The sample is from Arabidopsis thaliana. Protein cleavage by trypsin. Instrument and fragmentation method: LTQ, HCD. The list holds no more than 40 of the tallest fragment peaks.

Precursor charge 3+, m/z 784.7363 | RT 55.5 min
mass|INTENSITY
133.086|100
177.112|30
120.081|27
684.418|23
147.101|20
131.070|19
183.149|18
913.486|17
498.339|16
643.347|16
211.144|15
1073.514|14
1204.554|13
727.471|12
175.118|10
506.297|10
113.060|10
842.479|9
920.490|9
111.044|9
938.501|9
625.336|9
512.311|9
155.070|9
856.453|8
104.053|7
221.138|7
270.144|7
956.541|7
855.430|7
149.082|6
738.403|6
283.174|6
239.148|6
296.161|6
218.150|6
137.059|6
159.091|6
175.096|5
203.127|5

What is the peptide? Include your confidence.
* TPSLLMPPTPIMC[Carbamidomethyl]GGDWPLLR	99%

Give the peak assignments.
175.118 -> y(1), 498.339 -> y(4), 684.418 -> y(5), 856.453 -> y(7), 913.486 -> y(8), 1073.514 -> y(9), 1204.554 -> y(10), 855.430 -> y(15) 2+, 512.311 -> b(5), 643.347 -> b(6), 938.501 -> b(9), 625.336 -> b(6)-H2O, 920.490 -> b(9)-H2O, 296.161 -> int(PPT), 506.297 -> int(PPTPI), 104.053 -> imm(M), 159.091 -> imm(W)

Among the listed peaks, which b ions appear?
b5, b6 and b9.

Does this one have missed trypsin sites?
No missed sites.

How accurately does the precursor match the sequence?
The calculated m/z equals 784.7353; accordingly, the error equals +1.3 ppm.